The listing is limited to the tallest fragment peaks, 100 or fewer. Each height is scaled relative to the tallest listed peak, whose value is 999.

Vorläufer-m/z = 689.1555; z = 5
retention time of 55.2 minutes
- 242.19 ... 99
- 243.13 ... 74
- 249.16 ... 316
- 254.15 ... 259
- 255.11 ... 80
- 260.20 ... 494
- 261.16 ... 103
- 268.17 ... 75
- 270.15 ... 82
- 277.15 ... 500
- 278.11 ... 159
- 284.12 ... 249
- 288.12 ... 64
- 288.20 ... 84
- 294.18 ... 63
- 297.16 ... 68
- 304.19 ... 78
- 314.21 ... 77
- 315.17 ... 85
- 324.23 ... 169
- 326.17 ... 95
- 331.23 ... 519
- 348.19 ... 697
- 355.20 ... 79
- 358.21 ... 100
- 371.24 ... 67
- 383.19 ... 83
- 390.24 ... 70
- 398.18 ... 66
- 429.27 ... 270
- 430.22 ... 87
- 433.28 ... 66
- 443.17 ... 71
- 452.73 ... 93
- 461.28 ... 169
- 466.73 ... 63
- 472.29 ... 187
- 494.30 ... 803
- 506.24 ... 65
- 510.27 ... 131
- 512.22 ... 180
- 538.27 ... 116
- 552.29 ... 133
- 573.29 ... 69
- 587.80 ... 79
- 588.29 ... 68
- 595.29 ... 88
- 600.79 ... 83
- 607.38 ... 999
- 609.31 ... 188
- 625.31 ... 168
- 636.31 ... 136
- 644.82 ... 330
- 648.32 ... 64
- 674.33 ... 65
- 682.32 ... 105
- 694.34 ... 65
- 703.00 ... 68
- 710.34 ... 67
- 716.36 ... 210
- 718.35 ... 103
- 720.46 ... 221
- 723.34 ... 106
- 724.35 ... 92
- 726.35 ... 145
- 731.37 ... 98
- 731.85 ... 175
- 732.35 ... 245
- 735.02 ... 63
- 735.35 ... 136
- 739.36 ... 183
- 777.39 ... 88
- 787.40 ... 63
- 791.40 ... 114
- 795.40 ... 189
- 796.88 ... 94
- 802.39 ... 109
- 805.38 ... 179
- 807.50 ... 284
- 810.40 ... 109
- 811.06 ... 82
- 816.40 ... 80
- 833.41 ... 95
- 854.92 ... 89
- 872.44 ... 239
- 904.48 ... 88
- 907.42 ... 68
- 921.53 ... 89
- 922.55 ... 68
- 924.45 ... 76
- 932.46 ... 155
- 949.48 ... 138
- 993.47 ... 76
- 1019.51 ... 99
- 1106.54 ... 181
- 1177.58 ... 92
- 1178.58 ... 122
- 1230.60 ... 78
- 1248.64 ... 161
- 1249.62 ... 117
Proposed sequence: no confident match

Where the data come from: Proteolytic enzyme: trypsin. Fragmentation was done with HCD.